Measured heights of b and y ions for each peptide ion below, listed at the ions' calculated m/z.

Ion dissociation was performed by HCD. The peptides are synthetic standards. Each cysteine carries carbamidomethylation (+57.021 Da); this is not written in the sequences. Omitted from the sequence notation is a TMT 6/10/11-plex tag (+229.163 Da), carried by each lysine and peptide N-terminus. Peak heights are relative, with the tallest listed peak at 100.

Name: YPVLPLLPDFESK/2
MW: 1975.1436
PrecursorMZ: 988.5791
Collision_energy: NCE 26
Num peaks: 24
376.276 4 y1
393.234 100 b1
463.308 11 y2
490.286 3 b2
589.355 21 b3
592.350 2 y3
637.863 7 y9++
694.405 3 y10++
702.439 81 b4
739.419 24 y4
792.466 19 y12++
799.492 1 b5
854.446 1 y5
912.576 8 b6
951.498 48 y6
1025.660 26 b7
1064.583 7 y7
1177.667 3 y8
1237.739 10 b9
1274.719 74 y9
1387.803 10 y10
1486.872 1 y11
1513.850 3 b11
1583.925 52 y12

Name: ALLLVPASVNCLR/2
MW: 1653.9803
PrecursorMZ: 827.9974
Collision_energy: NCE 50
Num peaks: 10
175.119 23 y1
288.203 5 y2
301.207 100 b1
414.291 80 b2
448.234 3 y3
527.375 49 b3
562.277 1 y4
640.460 20 b4
739.528 5 b5
916.467 2 y8

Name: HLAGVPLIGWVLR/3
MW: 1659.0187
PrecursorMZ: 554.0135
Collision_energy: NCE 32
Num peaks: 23
175.119 7 y1
240.660 6 b2++
276.179 9 b3++
288.203 3 y2
304.690 45 b4++
354.224 26 b5++
367.229 23 b1
372.232 1 y6++
387.271 5 y3
402.750 14 b6++
459.292 8 b7++
477.300 42 y8++
480.313 14 b2
551.350 15 b3
573.351 15 y4
608.372 89 b4
630.372 84 y5
707.440 100 b5
743.456 81 y6
856.540 27 y7
917.577 10 b7
953.593 75 y8
1109.683 2 y10

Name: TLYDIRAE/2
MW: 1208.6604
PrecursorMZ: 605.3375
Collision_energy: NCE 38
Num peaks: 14
148.060 3 y1
219.098 5 y2
331.218 11 b1
375.199 3 y3
444.302 11 b2
488.283 100 y4
496.292 10 b6++
531.811 1 b7++
603.310 2 y5
607.365 7 b3
722.392 78 b4
766.373 2 y6
835.476 5 b5
879.457 5 y7

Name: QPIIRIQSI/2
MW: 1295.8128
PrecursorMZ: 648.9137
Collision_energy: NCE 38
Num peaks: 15
132.102 5 y1
219.134 8 y2
347.193 3 y3
358.229 100 b1
419.279 13 b5++
455.282 2 b2
475.821 2 b6++
539.850 20 b7++
568.366 26 b3
583.366 11 b8++
616.378 4 y5
681.450 11 b4
729.462 5 y6
842.546 2 y7
939.599 82 y8